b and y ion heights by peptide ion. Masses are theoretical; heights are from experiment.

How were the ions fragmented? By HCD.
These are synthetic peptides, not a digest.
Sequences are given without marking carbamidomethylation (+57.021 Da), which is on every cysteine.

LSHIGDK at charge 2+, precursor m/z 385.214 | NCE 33
147.113 0.442 y1, 201.123 1.000 b2, 262.140 0.040 y2, 338.182 0.034 b3, 451.266 0.060 b4

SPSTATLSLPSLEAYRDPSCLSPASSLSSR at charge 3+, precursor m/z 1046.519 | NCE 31
175.119 0.107 y1, 185.092 0.171 b2, 444.209 0.175 b5, 446.230 0.007 y9^2+, 462.267 0.009 y4, 545.257 0.107 b6, 636.331 0.007 y6, 658.341 0.070 b7, 732.343 0.013 y14^2+, 745.373 0.041 b8
804.421 0.093 y8, 858.457 0.064 b9, 891.453 0.016 y9, 891.926 0.022 y16^2+, 927.444 0.060 y17^2+, 987.494 0.055 b19^2+, 991.965 0.065 y18^2+, 1004.537 0.017 y10, 1048.507 0.046 y19^2+, 1092.024 0.040 y20^2+
1124.052 0.013 b21^2+, 1140.550 1.000 y21^2+, 1167.568 0.009 b22^2+, 1197.092 0.202 y22^2+, 1240.608 0.436 y23^2+, 1297.150 0.287 y24^2+, 1347.674 0.324 y25^2+, 1348.653 0.543 y13, 1355.705 0.044 b14, 1383.192 0.180 y26^2+
1433.716 0.052 y27^2+, 1438.703 0.133 b28^2+, 1477.232 0.019 y28^2+, 1518.769 0.020 b15

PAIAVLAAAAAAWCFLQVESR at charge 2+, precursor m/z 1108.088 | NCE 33
169.097 0.508 b2, 175.119 0.068 y1, 282.181 1.000 b3, 353.218 0.566 b4, 452.287 0.272 b5, 565.371 0.122 b6, 636.408 0.093 b7, 778.482 0.188 b9, 991.594 0.085 b12

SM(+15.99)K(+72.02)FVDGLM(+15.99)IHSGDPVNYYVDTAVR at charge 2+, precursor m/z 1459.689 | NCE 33
175.119 0.718 y1, 435.191 0.326 b3, 446.272 1.000 y4, 823.431 0.245 y7, 1296.658 0.987 y11, 1555.739 0.442 y14

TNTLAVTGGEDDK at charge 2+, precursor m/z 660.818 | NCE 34
147.113 0.173 y1, 216.098 0.637 b2, 262.140 0.202 y2, 317.146 0.391 b3, 377.167 0.154 y3, 430.230 0.028 b4, 501.267 0.036 b5, 506.209 0.051 y4, 563.231 0.130 y5, 620.252 0.443 y6
721.300 0.883 y7, 820.368 0.600 y8, 891.405 1.000 y9, 1004.490 0.343 y10, 1105.537 0.277 y11, 1219.580 0.012 y12

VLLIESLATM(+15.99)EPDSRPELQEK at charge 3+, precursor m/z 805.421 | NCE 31
147.113 0.185 y1, 213.160 1.000 b2, 259.153 0.032 y4^2+, 276.155 0.072 y2, 326.244 0.448 b3, 404.214 0.057 y3, 439.328 0.067 b4, 493.767 0.023 y8^2+, 517.298 0.067 y4, 568.370 0.035 b5
599.807 0.130 y10^2+, 655.403 0.015 b6, 664.328 0.059 y11^2+, 737.846 0.052 y12^2+, 743.393 0.053 y6, 788.370 0.265 y13^2+, 823.888 0.155 y14^2+, 880.430 0.075 y15^2+, 899.495 0.048 y7, 923.946 0.258 y16^2+
949.482 0.003 b17^2+, 986.527 0.213 y8, 988.467 0.118 y17^2+, 1045.010 0.129 y18^2+, 1070.054 0.058 b19^2+, 1101.552 0.051 y19^2+, 1101.553 0.051 y9, 1158.094 0.016 y20^2+, 1198.606 0.159 y10, 1216.649 0.003 b11
1327.649 0.040 y11, 1474.684 0.016 y12, 1575.732 0.029 y13

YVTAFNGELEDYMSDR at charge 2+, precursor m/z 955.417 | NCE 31
175.119 1.000 y1, 263.139 0.655 b2, 290.146 0.074 y2, 364.187 0.328 b3, 377.178 0.161 y3, 435.224 0.099 b4, 508.218 0.063 y4, 671.282 0.293 y5, 738.309 0.021 y12^2+, 753.357 0.034 b7
786.309 0.302 y6, 882.399 0.005 b8, 915.351 0.171 y7, 1028.435 0.389 y8, 1124.526 0.015 b10, 1157.478 0.080 y9, 1214.499 0.302 y10, 1402.616 0.018 b12, 1475.611 0.022 y12

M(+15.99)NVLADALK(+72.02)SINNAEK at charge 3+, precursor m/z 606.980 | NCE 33
147.113 0.141 y1, 262.086 0.210 b2, 276.155 0.065 y2, 347.193 0.087 y3, 361.154 0.397 b3, 461.235 0.120 y4, 474.238 0.122 b4, 488.259 0.083 y8^2+, 545.275 0.094 b5, 575.278 0.333 y5
660.302 0.189 b6, 688.362 0.211 y6, 731.339 0.228 b7, 772.393 0.138 b14^2+, 775.394 1.000 y7, 844.423 0.138 b8, 975.511 0.393 y8, 1088.595 0.032 y9

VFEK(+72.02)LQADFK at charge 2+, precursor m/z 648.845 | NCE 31
147.113 0.336 y1, 247.144 0.726 b2, 294.181 0.747 y2, 345.197 0.009 b5^2+, 361.198 0.007 y6^2+, 376.187 0.115 b3, 409.208 0.196 y3, 461.256 0.108 y7^2+, 480.245 0.443 y4, 525.777 0.061 y8^2+
575.793 0.006 b9^2+, 576.303 0.133 b4, 599.311 0.128 y9^2+, 608.304 0.518 y5, 689.387 0.042 b5, 721.388 0.748 y6, 817.445 0.012 b6, 921.504 0.620 y7, 1050.547 1.000 y8, 1197.615 0.183 y9

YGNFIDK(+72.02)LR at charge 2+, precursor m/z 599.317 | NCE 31
175.119 0.642 y1, 221.092 0.277 b2, 288.203 0.244 y2, 302.177 0.035 y4^2+, 335.135 0.257 b3, 358.719 0.030 y5^2+, 432.253 0.023 y6^2+, 455.719 0.008 b7^2+, 488.319 0.250 y3, 489.274 0.008 y7^2+
517.785 0.021 y8^2+, 595.287 0.025 b5, 603.346 1.000 y4, 716.430 0.521 y5, 863.499 0.278 y6, 910.430 0.010 b7, 977.541 0.157 y7, 1034.563 0.260 y8

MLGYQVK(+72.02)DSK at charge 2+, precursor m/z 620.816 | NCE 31
147.113 0.381 y1, 234.145 0.320 y2, 245.132 0.742 b2, 302.153 0.313 b3, 388.711 0.007 y6^2+, 465.217 0.021 b4, 470.243 0.047 y7^2+, 498.753 0.004 y8^2+, 504.247 0.006 b8^2+, 549.288 0.385 y4
648.356 0.368 y5, 776.415 0.242 y6, 939.478 0.156 y7, 996.500 1.000 y8, 1109.584 0.264 y9